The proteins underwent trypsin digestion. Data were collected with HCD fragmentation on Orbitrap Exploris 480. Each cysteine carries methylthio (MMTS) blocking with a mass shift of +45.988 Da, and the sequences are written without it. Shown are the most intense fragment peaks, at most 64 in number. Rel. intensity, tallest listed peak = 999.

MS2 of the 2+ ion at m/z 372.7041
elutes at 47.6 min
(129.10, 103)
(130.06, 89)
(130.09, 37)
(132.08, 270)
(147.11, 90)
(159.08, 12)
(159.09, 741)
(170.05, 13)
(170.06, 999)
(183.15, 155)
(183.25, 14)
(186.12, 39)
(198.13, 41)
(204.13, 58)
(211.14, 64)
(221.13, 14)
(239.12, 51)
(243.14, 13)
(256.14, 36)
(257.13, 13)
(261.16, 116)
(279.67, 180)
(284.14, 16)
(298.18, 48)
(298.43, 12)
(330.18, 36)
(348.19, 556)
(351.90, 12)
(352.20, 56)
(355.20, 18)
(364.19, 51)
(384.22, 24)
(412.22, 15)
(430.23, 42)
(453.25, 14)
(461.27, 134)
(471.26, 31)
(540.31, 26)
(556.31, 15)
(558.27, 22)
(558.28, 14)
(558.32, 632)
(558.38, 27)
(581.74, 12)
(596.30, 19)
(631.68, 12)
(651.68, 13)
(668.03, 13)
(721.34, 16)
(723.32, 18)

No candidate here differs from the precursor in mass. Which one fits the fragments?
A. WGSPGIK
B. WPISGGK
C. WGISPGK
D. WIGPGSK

B, WPISGGK.

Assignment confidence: 0.99
Assigned peaks: y1 (147.11); y2 (204.13); y3 (261.16); y4 (348.19); y5 (461.27); y6 (558.32); y6++ (279.67); b2 (284.14); y1-H2O (129.10); y1-NH3 (130.09); y2-H2O (186.12); y3-H2O (243.14); y4-H2O (330.18); y6-H2O (540.31); a2 (256.14); p-NH3++ (364.19); internal PI-CO (183.15); internal PI (211.14); internal PIS (298.18); internal PISG (355.20); internal PISGG (412.22); imm. W (159.09)